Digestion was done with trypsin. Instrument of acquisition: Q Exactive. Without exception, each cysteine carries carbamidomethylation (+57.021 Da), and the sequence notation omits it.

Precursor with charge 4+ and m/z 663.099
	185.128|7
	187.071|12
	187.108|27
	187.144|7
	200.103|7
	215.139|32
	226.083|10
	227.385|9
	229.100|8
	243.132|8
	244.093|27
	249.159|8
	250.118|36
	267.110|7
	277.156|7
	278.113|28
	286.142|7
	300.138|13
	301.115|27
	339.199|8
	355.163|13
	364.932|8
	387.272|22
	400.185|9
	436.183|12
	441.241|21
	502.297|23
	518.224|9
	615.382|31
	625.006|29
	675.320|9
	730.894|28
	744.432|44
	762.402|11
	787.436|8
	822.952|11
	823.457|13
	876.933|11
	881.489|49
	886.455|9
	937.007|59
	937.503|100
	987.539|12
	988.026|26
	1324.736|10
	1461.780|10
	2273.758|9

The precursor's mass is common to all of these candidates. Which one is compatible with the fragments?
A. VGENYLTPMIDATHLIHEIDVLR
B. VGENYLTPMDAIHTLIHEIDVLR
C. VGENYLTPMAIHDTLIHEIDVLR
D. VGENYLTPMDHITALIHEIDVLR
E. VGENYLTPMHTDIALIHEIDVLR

Answer: C

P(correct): 99%
Interpreted peaks: b3 = 286.142, internal-PMA = 300.138, internal-GEN = 301.115, y3 = 387.272, b4 = 400.185, y7 2+ = 441.241, y4 = 502.297, y5 = 615.382, y16 3+ = 625.006, y12 2+ = 730.894, y6 = 744.432, y13 2+ = 787.436, y14 2+ = 822.952, y14 2+ 13C = 823.457, y7 = 881.489, y16 2+ = 937.007, y16 2+ 13C = 937.503, y17 2+ = 987.539